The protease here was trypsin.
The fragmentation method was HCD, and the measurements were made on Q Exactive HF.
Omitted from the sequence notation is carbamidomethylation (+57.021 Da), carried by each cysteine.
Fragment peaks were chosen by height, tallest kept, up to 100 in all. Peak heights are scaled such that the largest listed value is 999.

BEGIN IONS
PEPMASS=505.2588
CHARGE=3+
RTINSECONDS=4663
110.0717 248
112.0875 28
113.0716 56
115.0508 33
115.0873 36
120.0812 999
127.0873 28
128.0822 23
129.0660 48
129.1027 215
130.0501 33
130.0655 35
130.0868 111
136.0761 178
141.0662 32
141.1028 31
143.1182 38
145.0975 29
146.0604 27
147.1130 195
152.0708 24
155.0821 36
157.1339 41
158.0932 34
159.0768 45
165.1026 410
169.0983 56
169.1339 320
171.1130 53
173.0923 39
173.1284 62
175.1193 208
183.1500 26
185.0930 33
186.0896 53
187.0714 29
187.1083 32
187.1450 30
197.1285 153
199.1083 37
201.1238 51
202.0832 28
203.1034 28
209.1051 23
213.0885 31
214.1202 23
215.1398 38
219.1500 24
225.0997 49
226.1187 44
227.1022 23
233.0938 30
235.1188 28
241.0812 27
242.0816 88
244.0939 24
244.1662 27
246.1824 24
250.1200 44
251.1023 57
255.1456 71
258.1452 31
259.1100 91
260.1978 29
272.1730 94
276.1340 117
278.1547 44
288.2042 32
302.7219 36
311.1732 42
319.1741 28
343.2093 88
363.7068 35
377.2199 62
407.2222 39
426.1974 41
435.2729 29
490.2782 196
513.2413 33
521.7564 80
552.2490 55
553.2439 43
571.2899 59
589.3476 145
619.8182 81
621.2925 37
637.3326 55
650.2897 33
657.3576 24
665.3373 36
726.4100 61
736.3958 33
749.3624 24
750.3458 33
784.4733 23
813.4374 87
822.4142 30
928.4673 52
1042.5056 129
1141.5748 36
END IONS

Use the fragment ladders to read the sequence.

The precursor's neutral mass is 1512.755 Da, given m/z 505.2588 and charge 3+.

y-ion series, C-terminus onward, starting at 19.018 (water plus a proton):
y1 175.1193: +156.1015 = R
y2 272.1730: +97.0537 = P
y3 343.2093: +71.0363 = A
y4 490.2782: +147.0689 = F
y5 589.3476: +99.0694 = V
y6 726.4100: +137.0624 = H
y7 813.4374: +87.0274 = S
y8 928.4673: +115.0299 = D
y9 1042.5056: +114.0383 = N
y10 1141.5748: +99.0692 = V
Subtracting the last y ion from MH+: 372.19 = a gap (residues unknown)

The steps fix <372.19>VNDSHVFAPR, where a mass stands for residues that they leave open.

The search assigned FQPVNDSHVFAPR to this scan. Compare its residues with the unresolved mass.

372.19 Da is FQP, whose residues add up to 372.180.
Peptide mass: 1512.747 Da (calculated).

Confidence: 0.99
Peak labels: y1 (175.1193), y2 (272.1730), y3 (343.2093), y4 (490.2782), y5 (589.3476), y6 (726.4100), y6++ (363.7068), y7 (813.4374), y7++ (407.2222), y8 (928.4673), y9 (1042.5056), y9++ (521.7564), y10 (1141.5748), y10++ (571.2899), y11++ (619.8182), b2 (276.1340), y1-NH3 (158.0932), y2-NH3 (255.1456), y9-NH3++ (513.2413), b2-NH3 (259.1100), AP-CO internal (141.1028), AP internal (169.0983), PV-CO internal (169.1339), PV internal (197.1285), VN internal (214.1202), SH internal (225.0997), QP internal (226.1187), PVN internal (311.1732), PVND internal (426.1974), PVNDSH internal (650.2897), imm H (110.0717), imm R-NH3 (112.0875), imm F (120.0812)